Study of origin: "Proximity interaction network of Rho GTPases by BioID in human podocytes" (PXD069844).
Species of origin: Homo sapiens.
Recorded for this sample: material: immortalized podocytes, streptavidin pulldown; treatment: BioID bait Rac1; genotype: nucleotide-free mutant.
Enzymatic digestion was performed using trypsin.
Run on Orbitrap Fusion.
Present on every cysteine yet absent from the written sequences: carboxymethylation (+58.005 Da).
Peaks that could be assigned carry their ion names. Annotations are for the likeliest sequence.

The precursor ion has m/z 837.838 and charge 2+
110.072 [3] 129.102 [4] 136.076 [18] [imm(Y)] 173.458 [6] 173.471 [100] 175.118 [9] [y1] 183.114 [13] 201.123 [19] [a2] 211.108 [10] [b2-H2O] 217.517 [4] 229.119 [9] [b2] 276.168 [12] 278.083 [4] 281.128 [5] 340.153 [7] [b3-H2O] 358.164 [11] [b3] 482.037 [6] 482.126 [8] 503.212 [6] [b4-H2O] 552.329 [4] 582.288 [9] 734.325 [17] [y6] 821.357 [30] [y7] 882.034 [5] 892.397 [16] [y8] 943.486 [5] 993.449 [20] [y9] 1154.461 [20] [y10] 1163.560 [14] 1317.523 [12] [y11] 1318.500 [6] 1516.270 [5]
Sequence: EVEYCTASGSWNDR
Estimated probability: 99%
Elemental formula: C69H99N19O28S
Theoretical neutral mass: 1673.6628 Da
Matched intensity: 49%
Backbone bonds with an ion: 8 of 13
Protein match: Receptor-type tyrosine-protein phosphatase mu (PTPRM, P28827)
Residues: 317-330
Species: Homo sapiens
Neutral mass: 1673.661 Da
Residues the ladder does not order: E1-V2, G9-D13